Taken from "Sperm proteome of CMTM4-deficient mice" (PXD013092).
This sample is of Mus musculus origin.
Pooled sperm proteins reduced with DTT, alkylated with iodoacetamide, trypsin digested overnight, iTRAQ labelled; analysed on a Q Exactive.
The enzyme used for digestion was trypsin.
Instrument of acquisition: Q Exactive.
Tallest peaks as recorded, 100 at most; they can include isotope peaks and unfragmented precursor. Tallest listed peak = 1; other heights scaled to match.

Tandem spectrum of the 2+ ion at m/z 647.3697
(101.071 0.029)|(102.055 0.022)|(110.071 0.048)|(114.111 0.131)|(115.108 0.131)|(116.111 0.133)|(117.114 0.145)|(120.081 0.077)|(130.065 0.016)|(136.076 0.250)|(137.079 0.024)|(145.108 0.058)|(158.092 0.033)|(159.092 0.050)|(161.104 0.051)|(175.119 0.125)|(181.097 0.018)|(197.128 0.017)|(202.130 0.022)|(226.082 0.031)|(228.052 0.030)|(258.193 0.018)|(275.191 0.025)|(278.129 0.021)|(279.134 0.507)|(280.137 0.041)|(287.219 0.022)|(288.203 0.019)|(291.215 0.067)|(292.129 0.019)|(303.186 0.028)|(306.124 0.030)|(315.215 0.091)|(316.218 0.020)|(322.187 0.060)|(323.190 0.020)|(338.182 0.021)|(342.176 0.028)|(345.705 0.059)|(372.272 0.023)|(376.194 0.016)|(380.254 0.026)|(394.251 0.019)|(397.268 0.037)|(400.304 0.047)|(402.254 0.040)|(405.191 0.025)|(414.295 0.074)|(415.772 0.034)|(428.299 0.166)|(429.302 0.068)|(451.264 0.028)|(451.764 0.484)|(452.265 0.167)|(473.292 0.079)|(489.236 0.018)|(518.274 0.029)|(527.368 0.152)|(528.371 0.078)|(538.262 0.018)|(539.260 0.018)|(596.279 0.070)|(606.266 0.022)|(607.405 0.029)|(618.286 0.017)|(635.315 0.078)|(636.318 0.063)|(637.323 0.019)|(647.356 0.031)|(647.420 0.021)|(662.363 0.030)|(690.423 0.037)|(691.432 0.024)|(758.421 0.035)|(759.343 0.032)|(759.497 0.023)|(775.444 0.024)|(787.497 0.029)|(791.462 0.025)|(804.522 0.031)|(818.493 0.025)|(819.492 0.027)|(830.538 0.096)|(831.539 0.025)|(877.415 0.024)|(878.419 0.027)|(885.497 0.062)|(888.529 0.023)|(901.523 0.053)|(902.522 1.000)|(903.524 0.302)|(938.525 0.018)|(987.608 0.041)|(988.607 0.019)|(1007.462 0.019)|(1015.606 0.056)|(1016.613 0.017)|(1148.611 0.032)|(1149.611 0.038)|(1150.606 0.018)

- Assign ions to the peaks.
  * 114.111 = reporter ion
* 115.108 = reporter ion
* 116.111 = reporter ion
* 117.114 = reporter ion
* 136.076 = Y immonium
* 137.079 = Y immonium 13C
* 145.108 = tag ion
* 258.193 = b1
* 279.134 = y2
* 280.137 = y2 13C
* 394.251 = b5(2+)
* 397.268 = b2-NH3
* 414.295 = b2
* 451.764 = b6(2+)
* 452.265 = b6(2+) 13C
* 489.236 = y4-H2O
* 607.405 = b4-NH3
* 759.497 = a5
* 787.497 = b5
* 885.497 = b6-NH3
* 902.522 = b6
* 903.524 = b6 13C
* 987.608 = a7
* 988.607 = a7 13C
* 1015.606 = b7
* 1016.613 = b7 13C

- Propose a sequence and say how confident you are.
  (+144.10)-LRPLYDIPY
Est. probability: 99%
Close rivals: nothing close